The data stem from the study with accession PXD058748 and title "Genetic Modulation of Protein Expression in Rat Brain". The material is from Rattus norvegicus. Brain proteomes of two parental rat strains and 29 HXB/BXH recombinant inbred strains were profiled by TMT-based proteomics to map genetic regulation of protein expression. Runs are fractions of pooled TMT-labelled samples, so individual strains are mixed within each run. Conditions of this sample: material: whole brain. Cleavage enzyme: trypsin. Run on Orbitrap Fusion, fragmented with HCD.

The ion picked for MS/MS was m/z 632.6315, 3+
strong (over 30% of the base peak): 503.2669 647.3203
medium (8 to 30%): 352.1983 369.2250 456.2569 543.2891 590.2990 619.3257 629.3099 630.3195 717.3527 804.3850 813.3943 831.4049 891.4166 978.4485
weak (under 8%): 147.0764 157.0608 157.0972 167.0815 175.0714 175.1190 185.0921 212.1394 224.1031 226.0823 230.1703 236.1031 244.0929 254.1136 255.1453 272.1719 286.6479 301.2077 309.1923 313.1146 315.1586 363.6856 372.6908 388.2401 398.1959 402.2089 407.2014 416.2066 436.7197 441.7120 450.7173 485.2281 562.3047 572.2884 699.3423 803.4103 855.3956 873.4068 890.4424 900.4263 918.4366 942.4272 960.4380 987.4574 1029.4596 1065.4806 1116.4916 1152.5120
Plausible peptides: {"(tmt)-ASDSGPSSSSSSSSSPPR": "firm, 99%"}
Calculated mass: 1894.8707 Da
Precursor mass error: +1.0 ppm
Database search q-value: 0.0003
Species: Rattus norvegicus
Precursor neutral mass: 1894.873 Da
Peak labels: y_1 (175.1190); y_2 (272.1719); y_3 (369.2250); y_4 (456.2569); y_5 (543.2891); y_6 (630.3195); y_7 (717.3527); y_8 (804.3850); y_9 (891.4166); y_10 (978.4485); y_11 (1065.4806); y_12 (1152.5120); b_1 (301.2077); b_2 (388.2401); b_3 (503.2669); b_4 (590.2990); b_5 (647.3203); b_7 (831.4049); b_8 (918.4366); y_2-NH3 (255.1453); y_3-NH3 (352.1983); y_7-H2O (699.3423); y_9-H2O (873.4068); y_10-H2O (960.4380); b_4-H2O (572.2884); b_5-H2O (629.3099); b_7-H2O (813.3943); b_8-H2O (900.4263); b_9-H2O (987.4574); a_4 (562.3047); a_5 (619.3257); a_7 (803.4103); a_8 (890.4424); internal SS-CO (147.0764); internal SS-H2O (157.0608); internal PS-CO (157.0972); internal PS-H2O (167.0815); internal SS (175.0714); internal PS (185.0921); cleaved tag (230.1703)